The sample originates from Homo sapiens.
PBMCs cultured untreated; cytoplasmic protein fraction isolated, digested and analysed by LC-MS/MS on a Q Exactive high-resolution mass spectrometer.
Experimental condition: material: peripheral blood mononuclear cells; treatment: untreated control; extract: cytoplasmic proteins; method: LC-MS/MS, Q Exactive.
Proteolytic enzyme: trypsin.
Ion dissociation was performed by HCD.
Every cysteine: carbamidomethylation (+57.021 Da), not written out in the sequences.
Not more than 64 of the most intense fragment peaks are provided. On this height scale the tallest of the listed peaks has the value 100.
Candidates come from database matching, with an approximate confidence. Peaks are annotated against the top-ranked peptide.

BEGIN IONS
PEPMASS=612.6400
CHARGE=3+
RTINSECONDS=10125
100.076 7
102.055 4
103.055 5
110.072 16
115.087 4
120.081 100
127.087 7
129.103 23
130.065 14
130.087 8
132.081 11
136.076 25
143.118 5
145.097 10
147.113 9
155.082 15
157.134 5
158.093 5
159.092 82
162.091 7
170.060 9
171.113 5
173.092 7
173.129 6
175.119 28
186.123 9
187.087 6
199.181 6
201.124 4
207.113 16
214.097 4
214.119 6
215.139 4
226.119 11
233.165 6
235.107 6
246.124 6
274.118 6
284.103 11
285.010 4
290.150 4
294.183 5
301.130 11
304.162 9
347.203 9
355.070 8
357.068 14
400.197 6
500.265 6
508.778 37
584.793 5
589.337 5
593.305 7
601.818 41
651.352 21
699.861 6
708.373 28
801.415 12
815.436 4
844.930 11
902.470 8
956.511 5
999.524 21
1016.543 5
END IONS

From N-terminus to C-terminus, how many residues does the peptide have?
Number of residues: 15.

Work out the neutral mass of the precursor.
Applying (m/z − 1.00728) × 3 yields 1834.898 Da.

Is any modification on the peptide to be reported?
No modification to report.

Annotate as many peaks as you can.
{"y1": 175.119, "y3": 347.203, "y5": 589.337, "y9": 1016.543, "y9^2+": 508.778, "y10^2+": 601.818, "y11^2+": 651.352, "y12^2+": 708.373, "y13^2+": 801.415, "y14^2+": 844.930, "b2": 235.107, "y1-17": 158.093, "y7-17": 815.436, "y8-17": 902.470, "y9-17": 999.524, "y9-17^2+": 500.265, "y10-17^2+": 593.305, "y12-17^2+": 699.861, "a2": 207.113, "internal AT-28": 145.097, "internal AT-18": 155.082, "internal AT": 173.092, "internal NV-28": 186.123, "internal NV": 214.119, "internal SW-28": 246.124, "internal SW": 274.118, "internal WN": 301.130, "internal WNV": 400.197, "imm E": 102.055, "imm F": 120.081, "imm W": 159.092}

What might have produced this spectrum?
FSWNVWPSSRLEATR
Posterior probability: 0.90

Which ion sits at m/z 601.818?
mz=601.818; ion=y10^2+; description=the last 10 residues (WPSSRLEATR), charge 2+